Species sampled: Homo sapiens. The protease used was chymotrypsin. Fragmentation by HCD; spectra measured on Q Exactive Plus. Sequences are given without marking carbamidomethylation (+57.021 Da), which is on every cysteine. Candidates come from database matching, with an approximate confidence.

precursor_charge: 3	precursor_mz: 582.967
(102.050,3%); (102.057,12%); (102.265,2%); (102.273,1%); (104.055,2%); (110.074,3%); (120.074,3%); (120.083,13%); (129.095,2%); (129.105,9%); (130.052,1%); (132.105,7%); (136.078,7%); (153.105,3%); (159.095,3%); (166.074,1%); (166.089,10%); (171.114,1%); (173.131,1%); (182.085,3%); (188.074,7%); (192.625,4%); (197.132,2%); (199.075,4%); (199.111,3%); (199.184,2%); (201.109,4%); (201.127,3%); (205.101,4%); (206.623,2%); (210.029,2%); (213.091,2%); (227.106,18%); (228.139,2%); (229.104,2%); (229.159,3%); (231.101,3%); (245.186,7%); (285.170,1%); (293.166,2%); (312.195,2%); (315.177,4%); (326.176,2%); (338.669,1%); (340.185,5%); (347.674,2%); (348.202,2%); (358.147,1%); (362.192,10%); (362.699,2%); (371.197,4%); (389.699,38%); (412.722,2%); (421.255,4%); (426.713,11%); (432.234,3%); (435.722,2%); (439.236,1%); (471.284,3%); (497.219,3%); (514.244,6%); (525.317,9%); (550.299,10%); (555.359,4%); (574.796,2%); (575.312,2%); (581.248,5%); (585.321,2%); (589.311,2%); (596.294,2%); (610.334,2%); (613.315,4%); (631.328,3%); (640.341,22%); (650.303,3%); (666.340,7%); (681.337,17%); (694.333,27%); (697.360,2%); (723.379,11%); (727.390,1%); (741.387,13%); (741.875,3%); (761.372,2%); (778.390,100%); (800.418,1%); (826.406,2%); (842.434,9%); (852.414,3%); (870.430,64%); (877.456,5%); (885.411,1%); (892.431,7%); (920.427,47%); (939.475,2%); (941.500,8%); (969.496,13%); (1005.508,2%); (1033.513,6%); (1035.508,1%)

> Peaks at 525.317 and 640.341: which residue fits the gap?
Spacing 115.024 -> aspartate (D), residue mass 115.027.

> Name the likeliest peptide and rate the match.
RGTPLDTEVPMERVF [very strong]

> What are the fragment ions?
104.06,M immonium
120.08,F immonium
166.09,y1
206.62,b4^2
315.18,b3
362.19,b7-H2O^2
371.20,b7^2
389.70,y6^2
421.26,y3
426.71,b8-H2O^2
435.72,b8^2
439.24,y7^2
514.24,internal-PMER
525.32,b5
550.30,y4
613.32,internal-PMERV
640.34,b6
681.34,y5
723.38,b7-H2O
741.39,b7
741.88,b13^2
761.37,y6-NH3
778.39,y6
842.43,a8
852.41,b8-H2O
870.43,b8
877.46,y7
941.50,a9
969.50,b9

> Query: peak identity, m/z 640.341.
m/z 640.341 is labelled b6, which refers to the first 6 residues (RGTPLD), charge 1+.

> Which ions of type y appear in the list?
y1, y3, y4, y5, y6 and y7.

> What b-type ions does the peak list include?
b3, b4, b5, b6, b7, b8, b9 and b13.

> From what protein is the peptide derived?
Pyruvate carboxylase, mitochondrial (PC, P11498), residues 818 to 832.